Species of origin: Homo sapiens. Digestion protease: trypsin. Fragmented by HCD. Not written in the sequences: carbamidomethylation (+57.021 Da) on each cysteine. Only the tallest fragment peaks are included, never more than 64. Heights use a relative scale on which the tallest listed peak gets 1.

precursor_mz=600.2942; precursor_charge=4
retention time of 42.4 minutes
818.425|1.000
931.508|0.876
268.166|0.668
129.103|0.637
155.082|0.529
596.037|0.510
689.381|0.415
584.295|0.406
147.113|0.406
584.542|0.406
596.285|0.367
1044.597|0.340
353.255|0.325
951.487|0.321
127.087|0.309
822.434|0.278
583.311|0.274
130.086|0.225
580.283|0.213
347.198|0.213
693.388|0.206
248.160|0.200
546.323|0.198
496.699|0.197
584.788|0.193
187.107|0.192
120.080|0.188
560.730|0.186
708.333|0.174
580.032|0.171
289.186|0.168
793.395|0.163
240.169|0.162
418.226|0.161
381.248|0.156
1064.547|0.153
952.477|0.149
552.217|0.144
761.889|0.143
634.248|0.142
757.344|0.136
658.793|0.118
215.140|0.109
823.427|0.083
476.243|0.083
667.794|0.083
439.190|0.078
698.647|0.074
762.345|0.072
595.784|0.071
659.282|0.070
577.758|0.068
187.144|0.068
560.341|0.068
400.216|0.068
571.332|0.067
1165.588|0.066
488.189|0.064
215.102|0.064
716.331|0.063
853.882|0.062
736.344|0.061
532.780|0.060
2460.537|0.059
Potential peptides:
1. KM(ox)DQDKDDQITLEEFKEAAK (confidence 99%)
PTMs: oxidation on M2
Formula: C101H164N26O39S
Theoretical neutral mass: 2397.1370 Da
Precursor mass error: +4.5 ppm
Matched intensity: 44%
Protein match: Hippocalcin-like protein 4 (HPCAL4, Q9UM19)
Residues: 157-176
Precursor neutral mass: 2397.148 Da
Order taken from the database: D3-D5
Fragment annotation:
129.10: y1-H2O
596.04: prec-NH3 4+
147.11: y1
596.29: prec-NH3 4+ iso1
951.49: y8
822.43: y7
583.31: y10 2+
130.09: y1-NH3
347.20: y6 2+
693.39: y6
546.32: y5
496.70: b8 2+
120.08: imm F
560.73: b9 2+
708.33: y18 3+
289.19: y3
418.23: y4
1064.55: y9
552.22: b9-NH3 2+
634.25: b5
757.34: y19 3+
658.79: b11-H2O 2+
476.24: y8 2+
667.79: b11 2+
439.19: b7 2+
762.35: b6
595.78: prec-H2O 4+
659.28: b11-NH3 2+
400.22: y4-H2O
1165.59: y10
488.19: b8-NH3 2+
532.78: y9 2+